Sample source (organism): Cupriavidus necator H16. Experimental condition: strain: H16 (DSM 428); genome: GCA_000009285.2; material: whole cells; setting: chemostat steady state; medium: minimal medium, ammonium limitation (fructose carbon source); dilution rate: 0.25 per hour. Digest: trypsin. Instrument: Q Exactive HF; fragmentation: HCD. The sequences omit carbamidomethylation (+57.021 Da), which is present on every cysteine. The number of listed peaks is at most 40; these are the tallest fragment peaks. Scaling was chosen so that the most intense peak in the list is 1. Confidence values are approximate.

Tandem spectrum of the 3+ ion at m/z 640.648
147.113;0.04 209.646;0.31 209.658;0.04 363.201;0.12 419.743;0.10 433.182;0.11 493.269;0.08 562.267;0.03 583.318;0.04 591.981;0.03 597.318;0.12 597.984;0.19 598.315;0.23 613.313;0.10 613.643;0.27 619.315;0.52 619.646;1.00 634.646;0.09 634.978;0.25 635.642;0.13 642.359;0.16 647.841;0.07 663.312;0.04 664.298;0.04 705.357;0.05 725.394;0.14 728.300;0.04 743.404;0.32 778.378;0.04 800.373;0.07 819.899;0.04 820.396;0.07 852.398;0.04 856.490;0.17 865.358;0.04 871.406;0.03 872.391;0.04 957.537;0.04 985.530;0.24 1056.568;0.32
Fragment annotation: 147.113 is y_1 | 363.201 is b_7-H2O++ | 419.743 is b_8-H2O++ | 493.269 is b_9++ | 562.267 is y_5-CH4SO | 597.318 is b_11++ | 619.315 is p-CH4SO+++ | 619.646 is p-CH4SO+++ iso1 | 634.646 is p-H2O+++ | 634.978 is p-NH3+++ | 642.359 is b_6 | 647.841 is b_12++ | 663.312 is y_6-CH4SO | 725.394 is b_7-H2O | 743.404 is b_7 | 778.378 is b_14++ | 800.373 is y_7-CH4SO | 856.490 is b_8 | 871.406 is y_8-CH4SO | 957.537 is a_9 | 985.530 is b_9 | 1056.568 is b_10
Proposed sequence: RALETATIEAHTNM[Oxidation]M[Oxidation]AK
Confidence in the match: 99%
Modified residues: oxidation on M14 and oxidation on M15 | Chemical formula: C78H134N24O28S2 | Explained intensity: 69% | Bonds covered: 9 of 16 | Source protein: ABC transporter substrate-binding protein (H16_A3688, Q0K5H6) | Organism: Cupriavidus necator | Stretches of unproven order: R1-A6, N13-M14, M15-A16